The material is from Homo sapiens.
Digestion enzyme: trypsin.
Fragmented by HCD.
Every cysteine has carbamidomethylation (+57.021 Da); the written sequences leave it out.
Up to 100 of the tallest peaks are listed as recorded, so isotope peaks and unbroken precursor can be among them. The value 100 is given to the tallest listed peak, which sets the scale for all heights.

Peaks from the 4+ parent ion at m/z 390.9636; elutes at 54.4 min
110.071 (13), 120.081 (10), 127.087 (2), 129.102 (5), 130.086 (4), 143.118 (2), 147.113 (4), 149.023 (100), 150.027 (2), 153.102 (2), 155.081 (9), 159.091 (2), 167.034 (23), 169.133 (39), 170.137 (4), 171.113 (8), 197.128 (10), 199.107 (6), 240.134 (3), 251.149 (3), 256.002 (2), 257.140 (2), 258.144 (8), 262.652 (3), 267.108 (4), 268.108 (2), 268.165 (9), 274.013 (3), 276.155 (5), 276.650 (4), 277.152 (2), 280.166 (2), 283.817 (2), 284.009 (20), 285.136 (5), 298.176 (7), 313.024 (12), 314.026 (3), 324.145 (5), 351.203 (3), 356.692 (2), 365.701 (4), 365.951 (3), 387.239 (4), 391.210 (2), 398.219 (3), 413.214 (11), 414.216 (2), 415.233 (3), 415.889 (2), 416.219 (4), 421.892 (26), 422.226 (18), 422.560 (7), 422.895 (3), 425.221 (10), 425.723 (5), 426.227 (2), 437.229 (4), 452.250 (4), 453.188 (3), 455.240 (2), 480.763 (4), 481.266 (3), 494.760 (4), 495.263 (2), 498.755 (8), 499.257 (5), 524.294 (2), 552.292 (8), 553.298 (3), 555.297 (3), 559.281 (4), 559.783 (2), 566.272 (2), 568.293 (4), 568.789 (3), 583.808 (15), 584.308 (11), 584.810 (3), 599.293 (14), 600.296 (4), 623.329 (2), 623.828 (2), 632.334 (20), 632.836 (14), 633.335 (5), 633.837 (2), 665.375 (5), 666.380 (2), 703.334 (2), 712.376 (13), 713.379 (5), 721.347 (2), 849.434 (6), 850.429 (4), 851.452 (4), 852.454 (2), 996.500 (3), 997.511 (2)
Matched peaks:
* 110.07 = imm H
* 120.08 = imm F
* 129.10 = y1-H2O+
* 130.09 = y1-NH3+
* 147.11 = y1+
* 159.09 = imm W
* 171.11 = a2+
* 199.11 = b2+
* 258.14 = y2-H2O+
* 268.17 = internal PGL
* 276.16 = y2+
* 280.17 = b3-H2O+
* 283.82 = y6+++
* 298.18 = b3+
* 351.20 = internal PVPG
* 356.69 = y5++
* 365.70 = y12++++
* 365.95 = y12++++ 13C
* 398.22 = internal LFH
* 413.21 = y3+
* 414.22 = y3+ 13C
* 415.23 = internal PGLF
* 416.22 = y6-H2O++
* 421.89 = y10+++
* 422.23 = y10+++ 13C
* 422.56 = y10+++ 13C2
* 422.90 = y10+++ 13C3
* 425.22 = y6++
* 425.72 = y6++ 13C
* 426.23 = y6++ 13C2
* 437.23 = internal HLW
* 452.25 = b5+
* 453.19 = internal WHE
* 455.24 = internal GLFH
* 498.76 = y7++
* 499.26 = y7++ 13C
* 552.29 = internal PGLFH
* 553.30 = internal PGLFH 13C
* 555.30 = y8++
* 566.27 = internal LWHE
* 583.81 = y9++
* 584.31 = y9++ 13C
* 584.81 = y9++ 13C2
* 599.29 = y4+
* 600.30 = y4+ 13C
* 623.33 = y10-H2O++
* 623.83 = y10-H2O++ 13C
* 632.33 = y10++
* 632.84 = y10++ 13C
* 633.34 = y10++ 13C2
* 633.84 = y10++ 13C3
* 665.38 = internal PGLFHL
* 666.38 = internal PGLFHL 13C
* 712.38 = y5+
* 713.38 = y5+ 13C
* 849.43 = y6+
* 996.50 = y7+
* 997.51 = y7+ 13C
Candidates:
1. TPVPGLFHLWHEK 99%
Modifications: none | Formula: C76H109N19O17 | Error: +0.3 ppm | Protein: Chondroitin sulfate N-acetylgalactosaminyltransferase 2 (CSGALNACT2, Q8N6G5) | Residues: 476-488